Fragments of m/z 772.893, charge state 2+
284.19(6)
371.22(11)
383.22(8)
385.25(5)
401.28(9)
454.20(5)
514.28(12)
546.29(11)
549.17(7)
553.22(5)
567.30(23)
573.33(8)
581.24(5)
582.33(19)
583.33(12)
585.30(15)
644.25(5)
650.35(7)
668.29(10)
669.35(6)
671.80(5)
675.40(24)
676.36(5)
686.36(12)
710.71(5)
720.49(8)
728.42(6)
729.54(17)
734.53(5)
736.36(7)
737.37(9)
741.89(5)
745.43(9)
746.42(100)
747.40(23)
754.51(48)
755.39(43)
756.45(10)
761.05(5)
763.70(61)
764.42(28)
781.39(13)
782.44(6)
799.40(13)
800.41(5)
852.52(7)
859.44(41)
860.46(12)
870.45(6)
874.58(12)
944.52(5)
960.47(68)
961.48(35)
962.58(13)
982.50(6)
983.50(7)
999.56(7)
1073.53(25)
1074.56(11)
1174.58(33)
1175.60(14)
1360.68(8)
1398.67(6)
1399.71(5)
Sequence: SPGETLTIAEEQAAK
Confidence: firm
Elemental formula: C65H109N17O26
Calculated mass: 1543.7730 Da
Explained intensity: 67%
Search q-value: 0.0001
Observed mass: 1543.771 Da
Residues whose order the peaks leave open: G3-E4, E11-A14
Assignments:
371.22: b4
454.20: b5-H2O
546.29: y5
567.30: b6-H2O
585.30: b6
668.29: b7-H2O
669.35: b7-H2O M+1
671.80: y13-H2O++
675.40: y6
676.36: y6 M+1
686.36: b7
728.42: y7-H2O
729.54: y14++
746.42: y7
747.40: y7 M+1
763.70: p-H2O++
781.39: b8-H2O
782.44: b8-H2O M+1
799.40: b8
800.41: b8 M+1
852.52: b9-H2O
859.44: y8
860.46: y8 M+1
870.45: b9
960.47: y9
961.48: y9 M+1
982.50: b10-NH3
999.56: b10
1073.53: y10
1074.56: y10 M+1
1174.58: y11
1175.60: y11 M+1
1360.68: y13
1398.67: b14
1399.71: b14 M+1

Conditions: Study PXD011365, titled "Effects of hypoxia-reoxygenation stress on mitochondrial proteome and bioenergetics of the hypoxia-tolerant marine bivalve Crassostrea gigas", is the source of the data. Origin (species): Magallana gigas. Enzymatic digestion was performed using trypsin. Low-resolution MS/MS; allow 0.5 m/z on fragment masses.